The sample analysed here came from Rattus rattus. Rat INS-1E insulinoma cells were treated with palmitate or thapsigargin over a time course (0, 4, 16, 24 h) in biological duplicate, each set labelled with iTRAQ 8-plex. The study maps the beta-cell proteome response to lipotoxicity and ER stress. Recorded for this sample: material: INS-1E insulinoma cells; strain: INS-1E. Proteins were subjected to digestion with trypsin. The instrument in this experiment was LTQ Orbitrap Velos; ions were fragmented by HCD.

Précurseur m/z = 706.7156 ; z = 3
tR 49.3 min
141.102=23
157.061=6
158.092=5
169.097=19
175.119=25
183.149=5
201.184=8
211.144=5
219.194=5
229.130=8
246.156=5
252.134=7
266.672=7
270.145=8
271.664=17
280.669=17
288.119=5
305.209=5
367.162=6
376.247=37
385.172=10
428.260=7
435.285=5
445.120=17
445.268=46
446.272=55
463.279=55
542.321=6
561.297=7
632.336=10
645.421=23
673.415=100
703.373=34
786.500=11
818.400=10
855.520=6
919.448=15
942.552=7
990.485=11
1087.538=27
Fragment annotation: y1 175.119 | y2 246.156 | y4 446.272 | y5 561.297 | y6 632.336 | y7 703.373 | y8 818.400 | y9 919.448 | y10 990.485 | y11 1087.538 | b1 376.247 | b2 463.279 | b4 673.415 | b5 786.500 | y1-17 158.092 | y2-17 229.130 | y4-18 428.260 | b2-18 445.268 | b3-18 542.321 | b6-18 855.520 | b7-18 942.552 | a2 435.285 | a4 645.421 | int. AP-28 141.102 | int. AP 169.097 | int. PL-28 183.149 | int. PL 211.144 | int. PAT-18 252.134 | int. PAT 270.145 | int. ATD 288.119 | int. PATD 385.172 | intact tag 305.209
Ranking:
* [+304.2054]-ASPLLSSAPATDAADSIAR (prob. 99%)
Precursor mass error: -1.0 ppm
Intensity explained: 88%
Protein: Leucine rich repeats and calponin homology domain containing 3 (Lrch3, D3ZWD1)
Location: 620-638
Precursor neutral mass: 2117.125 Da